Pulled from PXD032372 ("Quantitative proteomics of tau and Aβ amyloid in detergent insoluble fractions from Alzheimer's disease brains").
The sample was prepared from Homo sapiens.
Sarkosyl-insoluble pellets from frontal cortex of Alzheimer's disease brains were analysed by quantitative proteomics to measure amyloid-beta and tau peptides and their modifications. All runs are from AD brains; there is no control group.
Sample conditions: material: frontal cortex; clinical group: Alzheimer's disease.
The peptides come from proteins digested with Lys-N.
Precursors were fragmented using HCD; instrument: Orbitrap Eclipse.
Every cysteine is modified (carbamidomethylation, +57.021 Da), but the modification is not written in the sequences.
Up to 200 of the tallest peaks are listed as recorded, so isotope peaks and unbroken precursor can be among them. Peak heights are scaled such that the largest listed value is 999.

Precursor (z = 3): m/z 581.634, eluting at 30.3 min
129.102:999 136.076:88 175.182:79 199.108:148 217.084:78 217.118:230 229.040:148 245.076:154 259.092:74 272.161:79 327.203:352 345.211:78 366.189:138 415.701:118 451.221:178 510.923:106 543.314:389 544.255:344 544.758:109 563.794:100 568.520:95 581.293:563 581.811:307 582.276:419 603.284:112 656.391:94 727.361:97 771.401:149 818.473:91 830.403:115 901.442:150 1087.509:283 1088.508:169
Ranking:
1) KRSAEEEAADLPTKPT: probable, 90%
Mods: none; Elemental formula: C73H123N21O28; Calculated mass: 1741.8846 Da; Matched intensity: 44%; Cleavages seen: 6 of 15
What each peak is: y2+ 217.118 | y3+ 345.211 | y5+ 543.314 | y5++ 272.161 | y6+ 656.391 | b7+ 830.403 | b7++ 415.701 | b8+ 901.442 | b8++ 451.221 | b10+ 1087.509 | b10++ 544.255 | y2-H2O+ 199.108 | y3-H2O+ 327.203 | internal EE 259.092 | b10++ 13C 544.758 | b10+ 13C 1088.508